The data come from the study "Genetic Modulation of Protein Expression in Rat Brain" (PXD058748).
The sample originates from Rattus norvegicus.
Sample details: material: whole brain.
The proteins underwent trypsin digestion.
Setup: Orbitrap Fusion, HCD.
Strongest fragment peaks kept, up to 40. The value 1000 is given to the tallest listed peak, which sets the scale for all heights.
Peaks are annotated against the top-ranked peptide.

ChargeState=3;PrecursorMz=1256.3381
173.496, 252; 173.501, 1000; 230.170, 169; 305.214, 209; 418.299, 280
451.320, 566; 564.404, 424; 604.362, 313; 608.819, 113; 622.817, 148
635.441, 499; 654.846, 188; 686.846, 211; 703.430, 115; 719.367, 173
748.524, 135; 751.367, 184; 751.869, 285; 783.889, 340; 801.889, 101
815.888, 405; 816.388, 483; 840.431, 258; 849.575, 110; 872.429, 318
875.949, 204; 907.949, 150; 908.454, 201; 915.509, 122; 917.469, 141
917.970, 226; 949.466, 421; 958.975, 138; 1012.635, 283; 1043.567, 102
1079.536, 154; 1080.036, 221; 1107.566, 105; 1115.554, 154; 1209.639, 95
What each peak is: y1 +K[+304.2071] at 451.320; y2 +L at 564.404; y3 +A at 635.441; y4 +L at 748.524; y5 +T at 849.575; y6 +Y at 1012.635; b1 +[+304.2071]-L at 418.299; b3 +AD at 604.362; b4 +V at 703.430; b7 +M[+15.9949]EQ at 1107.566; b8^2 +H at 622.817; b9^2 +Q at 686.846; b10^2 +E at 751.367; b11^2 +E at 815.888; b12^2 +L at 872.429; b13^2 +A at 907.949; b16^2 +TIE at 1079.536; b6-64 at 915.509; b7-64 at 1043.567; b14-18^2 at 949.466; intact tag at 305.214; b10^2 iso1 at 751.869; b11^2 iso1 at 816.388; b13^2 iso1 at 908.454; b16^2 iso1 at 1080.036
Top candidate: [+304.2071]-LADVM[+15.9949]EQHQEELATIEALDAGAVYTLALK[+304.2071] 0.99
Molecular formula: C154[13C]14H274N36[15N]4O54S
Precursor mass error: -1.9 ppm
Matched intensity: 64%
Backbone bonds with an ion: 17 of 28
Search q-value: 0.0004